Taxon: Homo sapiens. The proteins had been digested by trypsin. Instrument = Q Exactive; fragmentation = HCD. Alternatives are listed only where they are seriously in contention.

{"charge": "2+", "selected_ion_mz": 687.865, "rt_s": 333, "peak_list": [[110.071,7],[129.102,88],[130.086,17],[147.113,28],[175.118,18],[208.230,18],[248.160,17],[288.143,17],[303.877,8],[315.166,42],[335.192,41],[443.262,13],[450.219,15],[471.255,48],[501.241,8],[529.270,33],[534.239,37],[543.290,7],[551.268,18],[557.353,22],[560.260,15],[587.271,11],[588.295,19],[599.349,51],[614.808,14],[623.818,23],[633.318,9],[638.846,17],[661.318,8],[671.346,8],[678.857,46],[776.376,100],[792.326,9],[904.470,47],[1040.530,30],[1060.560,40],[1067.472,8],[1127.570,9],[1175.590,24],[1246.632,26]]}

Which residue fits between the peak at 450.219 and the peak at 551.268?
The gap comes to 101.049. The residue that fits is threonine (T), residue mass 101.048.

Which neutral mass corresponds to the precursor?
It comes to 1373.715 Da, via (m/z − 1.00728) × 2.

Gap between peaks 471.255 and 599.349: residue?
Taking the difference yields 128.094, in agreement with lysine (K), residue mass 128.095.

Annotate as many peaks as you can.
| m/z | ion |
|---|---|
| 147.113 | y1 |
| 248.160 | y2 |
| 335.192 | y3 |
| 450.219 | y4 |
| 551.268 | y5 |
| 776.376 | y7 |
| 904.470 | y8 |
| 1060.560 | y10 |
| 1175.590 | y11 |
| 588.295 | y11(2+) |
| 1246.632 | y12 |
| 623.818 | y12(2+) |
| 315.166 | b3 |
| 471.255 | b5 |
| 599.349 | b6 |
| 1040.530 | b10 |
| 1127.570 | b11 |
| 614.808 | b12(2+) |
| 129.102 | y1-18 |
| 130.086 | y1-17 |
| 534.239 | y5-17 |
| 661.318 | y6-18 |
| 443.262 | a5 |
| 678.857 | precursor-18(2+) |

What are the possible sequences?
KADGVKPQTN[+0.9840]STK [99%]

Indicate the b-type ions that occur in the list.
b3, b5, b6, b10, b11 and b12.

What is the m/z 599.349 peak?
Identity of m/z 599.349: b6 - the first 6 residues (KADGVK), charge 1+.